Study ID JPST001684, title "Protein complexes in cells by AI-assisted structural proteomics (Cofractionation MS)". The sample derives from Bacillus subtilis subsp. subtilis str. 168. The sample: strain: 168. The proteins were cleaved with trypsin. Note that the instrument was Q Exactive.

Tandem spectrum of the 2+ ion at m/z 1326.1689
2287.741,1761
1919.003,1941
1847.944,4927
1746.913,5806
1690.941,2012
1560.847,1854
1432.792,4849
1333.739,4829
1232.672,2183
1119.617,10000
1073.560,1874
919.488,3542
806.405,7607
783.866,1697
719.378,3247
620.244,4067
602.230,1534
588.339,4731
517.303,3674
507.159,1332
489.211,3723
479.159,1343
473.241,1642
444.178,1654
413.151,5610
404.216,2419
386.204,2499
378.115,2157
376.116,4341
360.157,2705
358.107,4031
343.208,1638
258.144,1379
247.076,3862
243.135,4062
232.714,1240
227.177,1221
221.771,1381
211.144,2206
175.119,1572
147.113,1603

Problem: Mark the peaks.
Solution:
y1 147.113
y3 404.216
y4 517.303
y5 588.339
y6 719.378
y7 806.405
y8 919.488
y10 1119.617
y11 1232.672
y12 1333.739
y13 1432.792
y14 1560.847
y16 1746.913
y17 1847.944
y18 1919.003
b3 376.116
b4 507.159
b5 620.244
y2-H2O 258.144
y3-H2O 386.204
b3-H2O 358.107
b5-H2O 602.230
a4 479.159
internal-LL 227.177
internal-MD 247.076
internal-DML 360.157
internal-MDM 378.115
internal-DMLL 473.241

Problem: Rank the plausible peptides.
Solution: EMDMLLATGEQVTISLLSMALQEK
Assignment confidence: 99%

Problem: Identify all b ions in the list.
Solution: b3, b4 and b5.

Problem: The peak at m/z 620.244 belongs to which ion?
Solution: What appears at m/z 620.244 is b5, namely the first 5 residues (EMDML), charge 1+.